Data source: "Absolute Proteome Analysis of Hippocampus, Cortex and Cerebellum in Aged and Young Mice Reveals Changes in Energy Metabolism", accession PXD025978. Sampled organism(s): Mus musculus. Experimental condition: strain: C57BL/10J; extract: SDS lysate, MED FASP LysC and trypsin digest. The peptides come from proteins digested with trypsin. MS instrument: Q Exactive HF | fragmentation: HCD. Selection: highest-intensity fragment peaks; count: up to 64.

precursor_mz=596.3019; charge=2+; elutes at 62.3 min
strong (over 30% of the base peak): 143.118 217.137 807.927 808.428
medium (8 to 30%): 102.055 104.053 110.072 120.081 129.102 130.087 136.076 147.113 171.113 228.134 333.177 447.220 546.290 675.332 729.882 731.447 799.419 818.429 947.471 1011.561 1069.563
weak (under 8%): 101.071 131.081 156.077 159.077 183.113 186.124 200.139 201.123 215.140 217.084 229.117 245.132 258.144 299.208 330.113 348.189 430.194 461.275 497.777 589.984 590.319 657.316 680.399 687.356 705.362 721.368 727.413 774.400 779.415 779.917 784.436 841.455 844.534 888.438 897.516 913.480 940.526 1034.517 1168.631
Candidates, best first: {"MIEDLELSNK": 0.99}
PTMs: none
Formula: C50H86N12O19S
Calculated monoisotopic mass: 1190.5853 Da
Precursor mass error: +3.3 ppm
Matched intensity: 24%
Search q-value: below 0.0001
Protein match: ATP-binding cassette sub-family A member 2 (Abca2, P41234)
Location: 1106-1115
Precursor neutral mass: 1190.589 Da
Peak assignments:
a2	217.14
y1-H2O	129.10
y1	147.11
y8	947.47
imm. M	104.05
y1-NH3	130.09
imm. E	102.06
y7	818.43
b2	245.13
y3	348.19
y5	590.32
y4	461.28